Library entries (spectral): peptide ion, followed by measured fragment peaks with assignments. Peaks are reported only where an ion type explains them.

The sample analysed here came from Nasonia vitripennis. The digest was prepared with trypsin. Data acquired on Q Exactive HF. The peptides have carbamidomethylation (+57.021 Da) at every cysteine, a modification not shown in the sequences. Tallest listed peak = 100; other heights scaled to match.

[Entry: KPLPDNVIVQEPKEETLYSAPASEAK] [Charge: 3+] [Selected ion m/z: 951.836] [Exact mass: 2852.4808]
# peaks
218.150 29 [y2]
226.154 49 [b2]
321.228 43 [b3-H2O]
339.238 52 [b3]
434.223 16 [y4]
551.319 13 [b5]
602.312 85 [y6]
673.351 31 [y7]
698.372 18 [int(PKEETL)]
760.383 51 [y8]
764.426 19 [b7]
794.440 17 [b14++]
810.907 62 [y15++]
858.961 19 [b15++]
877.512 34 [b8]
923.443 78 [y9]
945.831 33 [parent-H2O+++]
946.162 72 [parent-NH3+++]
966.025 14 [b17++]
976.578 38 [b9]
1019.508 11 [y10-NH3]
1036.527 25 [y10]
1045.531 10 [y19++]
1047.557 11 [b18++]
1104.638 26 [b10]
1126.596 27 [b20++]
1137.573 30 [y11]
1233.681 100 [b11]
1249.591 10 [y12-NH3]
1266.617 30 [y12]
1314.671 22 [y24++]
1363.203 21 [y25++]
1395.659 31 [y13]
1620.804 37 [y15]
Est. probability: 99%

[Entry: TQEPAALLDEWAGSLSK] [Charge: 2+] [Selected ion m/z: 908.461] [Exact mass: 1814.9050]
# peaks
129.102 12 [y1-H2O]
141.102 7 [int(PA-CO)]
147.112 8 [y1]
169.097 13 [int(PA)]
202.119 5 [a2]
212.102 8 [b2-H2O]
213.087 11 [b2-NH3]
227.175 5 [int(LL)]
230.113 100 [b2]
234.145 10 [y2]
240.134 20 [int(PAA)]
258.108 9 [int(QE)]
341.144 7 [b3-H2O]
342.129 11 [b3-NH3]
347.228 5 [y3]
353.218 17 [int(PAAL)]
359.155 50 [b3]
434.261 5 [y4]
466.302 6 [int(PAALL)]
491.281 21 [y5]
562.320 19 [y6]
581.326 6 [int(PAALLD)]
598.280 10 [b6]
711.370 9 [b7]
729.386 24 [y14++]
748.399 18 [y7]
877.440 21 [y8]
992.467 43 [y9]
1105.552 52 [y10]
1218.633 37 [y11]
1289.675 25 [y12]
1360.708 13 [y13]
1439.743 5 [y14-H2O]
1457.762 99 [y14]
1568.803 8 [y15-H2O]
1569.782 5 [y15-NH3]
1586.803 23 [y15]
Est. probability: 99%